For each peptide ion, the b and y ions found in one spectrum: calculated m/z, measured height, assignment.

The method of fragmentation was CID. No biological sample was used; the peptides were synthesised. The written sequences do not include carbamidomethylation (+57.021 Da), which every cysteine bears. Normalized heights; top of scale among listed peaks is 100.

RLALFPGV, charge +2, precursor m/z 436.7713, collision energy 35
m=272.160 i=84 <y3> / m=349.721 i=5 <b6++> / m=378.232 i=3 <b7++> / m=419.229 i=10 <y4> / m=454.314 i=10 <b4> / m=601.382 i=100 <b5> /
m=755.456 i=5 <b7>

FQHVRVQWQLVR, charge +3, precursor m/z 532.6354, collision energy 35
m=175.119 i=2 <y1> / m=276.134 i=8 <b2> / m=334.685 i=1 <b5++> / m=387.271 i=2 <y3> / m=413.193 i=6 <b3> / m=415.238 i=1 <y6++> /
m=448.248 i=4 <b7++> / m=512.262 i=3 <b4> / m=515.330 i=8 <y4> / m=542.822 i=6 <y8++> / m=592.357 i=19 <y9++> / m=605.317 i=2 <b9++> /
m=660.886 i=100 <y10++> / m=661.859 i=15 <b10++> / m=701.409 i=4 <y5> / m=711.394 i=2 <b11++> / m=724.915 i=2 <y11++> / m=928.536 i=1 <y7>

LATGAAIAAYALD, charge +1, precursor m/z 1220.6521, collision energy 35
m=485.272 i=2 <b6> / m=598.356 i=4 <b7> / m=623.304 i=2 <y6> / m=669.393 i=7 <b8> / m=736.388 i=3 <y7> / m=740.430 i=22 <b9> /
m=903.493 i=63 <b10> / m=974.531 i=99 <b11> / m=1036.531 i=1 <y11> / m=1087.615 i=100 <b12>

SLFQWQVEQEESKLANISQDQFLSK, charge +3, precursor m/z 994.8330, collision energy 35
m=347.229 i=3 <y3> / m=348.192 i=2 <b3> / m=476.250 i=2 <b4> / m=494.297 i=6 <y4> / m=590.304 i=3 <y10++> / m=622.356 i=5 <y5> /
m=662.330 i=5 <b5> / m=737.383 i=12 <y6> / m=790.388 i=9 <b6> / m=810.389 i=8 <b13++> / m=854.449 i=5 <y15++> / m=865.441 i=17 <y7> /
m=866.931 i=10 <b14++> / m=889.457 i=9 <b7> / m=902.449 i=24 <b15++> / m=918.971 i=4 <y16++> / m=952.473 i=100 <y8> / m=959.471 i=24 <b16++> /
m=983.000 i=8 <y17++> / m=1016.013 i=49 <b17++> / m=1018.499 i=4 <b8> / m=1047.521 i=18 <y18++> / m=1059.529 i=8 <b18++> / m=1065.557 i=16 <y9> /
m=1097.055 i=16 <y19++> / m=1123.558 i=3 <b19++> / m=1146.558 i=3 <b9> / m=1161.085 i=22 <y20++> / m=1179.600 i=38 <y10> / m=1181.072 i=24 <b20++> /
m=1245.101 i=11 <b21++> / m=1250.638 i=15 <y11> / m=1254.124 i=31 <y21++> / m=1275.600 i=4 <b10> / m=1318.154 i=14 <y22++> / m=1318.635 i=9 <b22++> /
m=1363.722 i=3 <y12> / m=1375.177 i=22 <b23++> / m=1391.688 i=8 <y23++> / m=1404.643 i=3 <b11> / m=1418.693 i=9 <b24++> / m=1491.675 i=4 <b12> /
m=1619.770 i=2 <b13> / m=1732.854 i=1 <b14> / m=1803.891 i=2 <b15>

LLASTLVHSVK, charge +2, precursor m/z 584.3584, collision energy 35
m=227.175 i=27 <b2> / m=246.181 i=2 <y2> / m=298.213 i=9 <b3> / m=333.213 i=14 <y3> / m=385.245 i=4 <b4> / m=392.240 i=2 <y7++> /
m=418.255 i=1 <b8++> / m=435.756 i=5 <y8++> / m=470.272 i=25 <y4> / m=471.274 i=100 <y9++> / m=486.292 i=4 <b5> / m=527.816 i=27 <y10++> /
m=569.341 i=24 <y5> / m=599.376 i=3 <b6> / m=682.425 i=20 <y6> / m=698.445 i=4 <b7> / m=783.472 i=25 <y7> / m=835.504 i=16 <b8> /
m=870.504 i=38 <y8> / m=922.536 i=4 <b9> / m=941.541 i=91 <y9> / m=1021.604 i=8 <b10> / m=1054.625 i=2 <y10>

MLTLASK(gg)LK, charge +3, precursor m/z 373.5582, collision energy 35
m=130.602 i=3 <y2++> / m=147.113 i=11 <y1> / m=245.132 i=42 <b2> / m=251.671 i=4 <y3++> / m=260.197 i=36 <y2> / m=295.187 i=27 <y4++> /
m=330.706 i=12 <y5++> / m=346.180 i=9 <b3> / m=387.248 i=9 <y6++> / m=430.239 i=4 <b7++> / m=437.771 i=100 <y7++> / m=459.264 i=16 <b4> /
m=494.313 i=88 <y8++> / m=502.335 i=66 <y3> / m=530.301 i=9 <b5> / m=589.367 i=34 <y4> / m=617.333 i=2 <b6> / m=660.404 i=38 <y5> /
m=773.488 i=6 <y6>